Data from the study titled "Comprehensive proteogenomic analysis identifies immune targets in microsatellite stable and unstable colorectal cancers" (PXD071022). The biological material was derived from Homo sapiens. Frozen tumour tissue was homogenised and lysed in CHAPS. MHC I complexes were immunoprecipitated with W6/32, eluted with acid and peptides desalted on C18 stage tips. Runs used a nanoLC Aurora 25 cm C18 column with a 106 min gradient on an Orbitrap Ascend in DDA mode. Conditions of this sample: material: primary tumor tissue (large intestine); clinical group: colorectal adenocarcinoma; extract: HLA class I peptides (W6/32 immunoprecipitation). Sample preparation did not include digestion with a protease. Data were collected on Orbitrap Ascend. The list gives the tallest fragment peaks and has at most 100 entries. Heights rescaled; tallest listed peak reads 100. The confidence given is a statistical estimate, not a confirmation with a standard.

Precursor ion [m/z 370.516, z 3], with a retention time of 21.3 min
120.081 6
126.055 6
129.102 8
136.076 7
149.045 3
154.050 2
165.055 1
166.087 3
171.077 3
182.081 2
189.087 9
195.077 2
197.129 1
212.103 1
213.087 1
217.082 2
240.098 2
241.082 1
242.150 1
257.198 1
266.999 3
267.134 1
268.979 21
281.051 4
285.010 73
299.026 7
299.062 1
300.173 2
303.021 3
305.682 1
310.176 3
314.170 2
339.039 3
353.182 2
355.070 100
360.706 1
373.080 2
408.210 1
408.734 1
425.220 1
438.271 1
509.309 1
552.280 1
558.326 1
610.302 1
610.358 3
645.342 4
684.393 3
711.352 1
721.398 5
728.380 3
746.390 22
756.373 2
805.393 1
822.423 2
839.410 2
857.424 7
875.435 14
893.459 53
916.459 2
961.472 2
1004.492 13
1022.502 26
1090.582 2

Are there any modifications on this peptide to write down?
Negative.

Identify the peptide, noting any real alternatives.
SEANRRETF [0.99]

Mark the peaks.
mz,ion
120.081,Imm-F
166.087,y1
189.087,a2
217.082,b2
267.134,y2
552.280,y4
805.393,y6-NH3
822.423,y6
893.459,y7
1004.492,y8-H2O
1022.502,y8

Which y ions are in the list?
y1, y2, y4, y6, y7 and y8.

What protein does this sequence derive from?
Dual E2 ubiquitin-conjugating enzyme/E3 ubiquitin-protein ligase BIRC6 (BIRC6, Q9NR09), residues 285 to 293.